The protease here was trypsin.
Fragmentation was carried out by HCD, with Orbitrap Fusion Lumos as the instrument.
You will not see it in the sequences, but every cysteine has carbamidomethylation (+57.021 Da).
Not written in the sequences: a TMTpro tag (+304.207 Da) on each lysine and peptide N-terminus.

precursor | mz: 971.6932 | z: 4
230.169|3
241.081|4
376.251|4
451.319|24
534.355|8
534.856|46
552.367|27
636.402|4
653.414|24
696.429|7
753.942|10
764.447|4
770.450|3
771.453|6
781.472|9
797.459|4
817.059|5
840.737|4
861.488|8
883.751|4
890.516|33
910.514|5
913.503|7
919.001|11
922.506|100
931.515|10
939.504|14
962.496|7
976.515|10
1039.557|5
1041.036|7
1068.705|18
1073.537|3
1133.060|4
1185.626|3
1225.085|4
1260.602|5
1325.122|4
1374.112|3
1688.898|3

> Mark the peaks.
451.319 (y(1)); 552.367 (y(2)); 653.414 (y(3)); 781.472 (y(4)); 910.514 (y(5)); 1039.557 (y(6)); 376.251 (b(1)); 636.402 (b(3)); 1068.705 (b(4)); 534.856 (b(4)++); 696.429 (b(7)++); 753.942 (b(8)++); 797.459 (b(9)++); 861.488 (b(10)++); 919.001 (b(11)++); 976.515 (b(12)++); 1041.036 (b(13)++); 534.355 (y(2)-H2O); 764.447 (y(4)-NH3); 1133.060 (b(15)-H3PO4++); 1374.112 (b(19)-H3PO4++)

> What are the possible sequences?
#1 ALFKPPEDSQDDES[Phospho]DS[Phospho]DAEEEQTTK (high, 99%)

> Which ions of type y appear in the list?
y1, y2, y3, y4, y5 and y6.

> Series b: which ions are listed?
b1, b3, b4, b7, b8, b9, b10, b11, b12 and b13.

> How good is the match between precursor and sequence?
The theoretical value, m/z 971.6931, yields a relative error of +0.2 ppm.

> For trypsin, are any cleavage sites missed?
Count: 0.